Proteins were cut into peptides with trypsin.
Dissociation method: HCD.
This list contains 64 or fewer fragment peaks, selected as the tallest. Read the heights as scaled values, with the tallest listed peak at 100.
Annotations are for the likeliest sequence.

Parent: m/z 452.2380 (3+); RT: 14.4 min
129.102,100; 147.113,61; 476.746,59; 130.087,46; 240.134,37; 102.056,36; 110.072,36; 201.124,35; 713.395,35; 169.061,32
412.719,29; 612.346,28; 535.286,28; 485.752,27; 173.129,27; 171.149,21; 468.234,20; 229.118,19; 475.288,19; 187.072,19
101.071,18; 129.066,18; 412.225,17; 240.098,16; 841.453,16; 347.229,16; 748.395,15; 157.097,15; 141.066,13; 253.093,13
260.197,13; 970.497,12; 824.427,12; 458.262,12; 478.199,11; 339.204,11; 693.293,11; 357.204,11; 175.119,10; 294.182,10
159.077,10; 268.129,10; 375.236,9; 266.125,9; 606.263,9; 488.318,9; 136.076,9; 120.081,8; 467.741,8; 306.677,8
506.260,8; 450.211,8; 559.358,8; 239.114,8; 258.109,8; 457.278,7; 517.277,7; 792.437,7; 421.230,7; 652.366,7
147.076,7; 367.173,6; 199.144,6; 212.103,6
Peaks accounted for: 147.11 = y(1)+; 260.20 = y(2)+; 347.23 = y(3)+; 475.29 = y(4)+; 612.35 = y(5)+; 306.68 = y(5)++; 713.40 = y(6)+; 357.20 = y(6)++; 841.45 = y(7)+; 421.23 = y(7)++; 970.50 = y(8)+; 485.75 = y(8)++; 535.29 = y(9)++; 187.07 = b(2)+; 129.10 = y(1)-H2O+; 130.09 = y(1)-NH3+; 457.28 = y(4)-H2O+; 458.26 = y(4)-NH3+; 824.43 = y(7)-NH3+; 412.23 = y(7)-H2O++; 412.72 = y(7)-NH3++; 476.75 = y(8)-H2O++; 169.06 = b(2)-H2O+; 268.13 = b(3)-H2O+; 102.06 = a(1)+; 159.08 = a(2)+; 157.10 = int. GV; 171.15 = int. VV-CO; 173.13 = int. SL-CO; 199.14 = int. VV; 201.12 = int. SL; 229.12 = int. VE; 239.11 = int. TH; 240.10 = int. EQ-H2O; 258.11 = int. EQ; 266.13 = int. HQ; 367.17 = int. QTH; 101.07 = immonium Q; 110.07 = immonium H
Ranking:
1. EGVVEQTHQSLK [0.99]
Modified residues: none | Formula: C57H95N17O21 | Precursor mass error: +2.5 ppm | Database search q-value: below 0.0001 | Observed mass: 1353.692 Da | Order not shown by the fragments: E1-G2